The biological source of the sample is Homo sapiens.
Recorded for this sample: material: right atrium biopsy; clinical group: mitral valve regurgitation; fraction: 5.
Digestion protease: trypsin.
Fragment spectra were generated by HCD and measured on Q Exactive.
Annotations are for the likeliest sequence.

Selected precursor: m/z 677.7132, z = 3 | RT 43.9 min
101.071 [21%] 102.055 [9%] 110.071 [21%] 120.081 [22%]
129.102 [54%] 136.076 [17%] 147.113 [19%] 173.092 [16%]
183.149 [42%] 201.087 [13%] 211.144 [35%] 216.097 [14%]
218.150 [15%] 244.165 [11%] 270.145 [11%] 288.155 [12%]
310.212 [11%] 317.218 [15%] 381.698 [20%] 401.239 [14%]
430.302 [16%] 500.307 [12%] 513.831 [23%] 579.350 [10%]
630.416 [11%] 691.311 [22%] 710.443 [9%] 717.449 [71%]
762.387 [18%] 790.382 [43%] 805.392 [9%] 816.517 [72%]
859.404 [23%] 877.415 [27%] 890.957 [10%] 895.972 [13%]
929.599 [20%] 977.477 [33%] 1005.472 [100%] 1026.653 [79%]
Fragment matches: y1 +K (147.113); y2 +A (218.150); y3 +V (317.218); y4 +I (430.302); y6 +SI (630.416); y7 +S (717.449); y8 +V (816.517); y9 +L (929.599); y10 +P (1026.653); y10 2+ (513.831); b2 +AE (201.087); b6 (691.311); b7 +V (790.382); b8 +S (877.415); b9 +Q (1005.472); y1-H2O (129.102); b8-H2O (859.404); a2 (173.092); a7 (762.387); a9 (977.477); internal-PL-CO (183.149); internal-PL (211.144); internal-SQ (216.097); internal-SSI-H2O (270.145); internal-SSI (288.155); internal-PLV (310.212); internal-SSII (401.239); imm. Q (101.071); imm. E (102.055); imm. Y (136.076)
Candidate: AENRYGVSQPLVSSIIVAK (99%)
Formula: C90H151N25O28 | Error: +0.9 ppm | Source protein: Titin (TTN, Q8WZ42) | Position in protein: 28660-28678 | Organism: Homo sapiens | Order not fixed by the main ion series: A1-E2, N3-G6, S14-I15